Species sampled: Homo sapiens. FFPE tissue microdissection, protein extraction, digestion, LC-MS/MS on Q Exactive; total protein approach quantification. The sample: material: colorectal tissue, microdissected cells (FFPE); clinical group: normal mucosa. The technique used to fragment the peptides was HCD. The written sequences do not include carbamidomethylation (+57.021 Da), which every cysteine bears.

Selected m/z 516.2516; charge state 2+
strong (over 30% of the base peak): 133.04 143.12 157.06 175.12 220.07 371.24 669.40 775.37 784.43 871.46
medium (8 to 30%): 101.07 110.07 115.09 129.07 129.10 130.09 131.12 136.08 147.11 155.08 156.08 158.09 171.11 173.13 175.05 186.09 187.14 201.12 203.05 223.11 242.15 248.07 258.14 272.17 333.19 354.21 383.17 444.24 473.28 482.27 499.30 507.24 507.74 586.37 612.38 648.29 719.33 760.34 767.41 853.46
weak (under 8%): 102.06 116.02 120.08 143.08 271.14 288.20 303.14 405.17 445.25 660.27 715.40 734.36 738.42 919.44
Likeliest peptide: CSN[Deamidated]GLQPVR 99%
Modified residues: deamidation on N3
Monoisotopic mass: 1030.4866 Da
Precursor error: +2.0 ppm
Matched intensity: 54%
Organism: Homo sapiens
Neutral mass: 1030.489 Da
Assignments: 175.12 is y1 +R | 371.24 is y3 +PV | 499.30 is y4 +Q | 612.38 is y5 +L | 669.40 is y6 +G | 784.43 is y7 +N[Deamidated] | 871.46 is y8 +S | 248.07 is b2 +CS | 158.09 is y1-NH3 | 354.21 is y3-NH3 | 482.27 is y4-NH3 | 767.41 is y7-NH3 | 853.46 is y8-H2O | 133.04 is a1 | 220.07 is a2 | 143.12 is internal-GL-CO | 171.11 is internal-GL | 242.15 is internal-LQ | 101.07 is immonium Q